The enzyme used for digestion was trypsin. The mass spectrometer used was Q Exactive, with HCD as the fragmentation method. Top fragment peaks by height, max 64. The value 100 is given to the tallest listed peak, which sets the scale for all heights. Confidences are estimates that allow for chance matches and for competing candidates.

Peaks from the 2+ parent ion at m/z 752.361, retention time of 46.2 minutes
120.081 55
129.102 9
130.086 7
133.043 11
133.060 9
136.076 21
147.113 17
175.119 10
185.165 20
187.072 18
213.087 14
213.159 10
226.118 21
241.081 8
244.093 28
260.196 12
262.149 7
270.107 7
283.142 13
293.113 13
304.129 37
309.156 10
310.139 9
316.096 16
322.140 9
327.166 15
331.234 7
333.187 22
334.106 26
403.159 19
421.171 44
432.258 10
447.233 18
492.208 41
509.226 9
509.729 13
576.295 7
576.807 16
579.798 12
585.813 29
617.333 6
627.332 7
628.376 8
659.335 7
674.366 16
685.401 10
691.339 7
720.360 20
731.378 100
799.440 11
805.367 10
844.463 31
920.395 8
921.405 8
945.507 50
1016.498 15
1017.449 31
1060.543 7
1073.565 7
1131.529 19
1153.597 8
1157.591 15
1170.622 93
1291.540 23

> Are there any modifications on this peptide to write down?
Yes. Modification list: oxidation on M3.

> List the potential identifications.
GEM[Oxidation]PQTIGGGIGQSR
Est. probability: 0.99

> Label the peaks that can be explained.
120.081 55 none
129.102 9 none
130.086 7 none
133.043 11 none
133.060 9 none
136.076 21 none
147.113 17 none
175.119 10 y1
185.165 20 none
187.072 18 b2
213.087 14 none
213.159 10 none
226.118 21 none
241.081 8 none
244.093 28 none
260.196 12 none
262.149 7 y2
270.107 7 b3-CH4SO
283.142 13 none
293.113 13 none
304.129 37 none
309.156 10 int(PQT-H2O)
310.139 9 none
316.096 16 b3-H2O
322.140 9 none
327.166 15 int(PQT)
331.234 7 none
333.187 22 none
334.106 26 b3
403.159 19 none
421.171 44 none
432.258 10 none
447.233 18 y4
492.208 41 none
509.226 9 none
509.729 13 none
576.295 7 none
576.807 16 y12-H2O^2
579.798 12 none
585.813 29 y12^2
617.333 6 y6
627.332 7 y13-CH4SO^2
628.376 8 none
659.335 7 y13^2
674.366 16 y7
685.401 10 none
691.339 7 none
720.360 20 p-CH4SO^2
731.378 100 y8
799.440 11 none
805.367 10 none
844.463 31 y9
920.395 8 none
921.405 8 none
945.507 50 y10
1016.498 15 none
1017.449 31 none
1060.543 7 none
1073.565 7 y11
1131.529 19 none
1153.597 8 y12-NH3
1157.591 15 none
1170.622 93 y12
1291.540 23 none
Likely co-fragmented peptide: SSFYPDGGDQETAK (2+), giving y1 147.113, b3 322.140, y5 576.295, y8 805.367, y9 920.395, y10 1017.449